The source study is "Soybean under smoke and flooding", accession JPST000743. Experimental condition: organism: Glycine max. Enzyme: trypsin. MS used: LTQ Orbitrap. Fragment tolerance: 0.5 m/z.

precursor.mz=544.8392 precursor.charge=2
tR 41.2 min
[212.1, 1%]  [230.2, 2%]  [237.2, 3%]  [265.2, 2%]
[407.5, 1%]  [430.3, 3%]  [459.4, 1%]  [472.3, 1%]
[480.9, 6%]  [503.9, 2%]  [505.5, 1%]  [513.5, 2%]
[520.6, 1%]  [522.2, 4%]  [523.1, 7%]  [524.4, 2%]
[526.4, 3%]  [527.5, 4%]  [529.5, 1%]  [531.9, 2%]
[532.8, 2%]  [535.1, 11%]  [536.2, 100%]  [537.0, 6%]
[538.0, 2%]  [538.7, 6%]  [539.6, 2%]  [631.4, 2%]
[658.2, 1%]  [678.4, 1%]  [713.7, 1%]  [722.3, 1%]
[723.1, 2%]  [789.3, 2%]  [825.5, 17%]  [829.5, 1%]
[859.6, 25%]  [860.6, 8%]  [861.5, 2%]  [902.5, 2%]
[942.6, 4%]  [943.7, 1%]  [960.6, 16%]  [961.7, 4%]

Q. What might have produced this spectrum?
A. KTPELIFLK, probability 98%

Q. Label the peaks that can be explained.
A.
b2: 230.2
y7²⁺: 430.3
y8²⁺: 480.9
precursor-H2O²⁺: 536.2
y7: 859.6
y7 M+1: 860.6
y8: 960.6
y8 M+1: 961.7

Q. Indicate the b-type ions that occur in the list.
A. b2.

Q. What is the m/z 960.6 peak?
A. That peak, m/z 960.6, is y8: the last 8 residues (TPELIFLK), charge 1+.

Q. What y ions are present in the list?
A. y7 and y8.

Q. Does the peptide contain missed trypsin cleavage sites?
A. Missed sites: 1, after K1.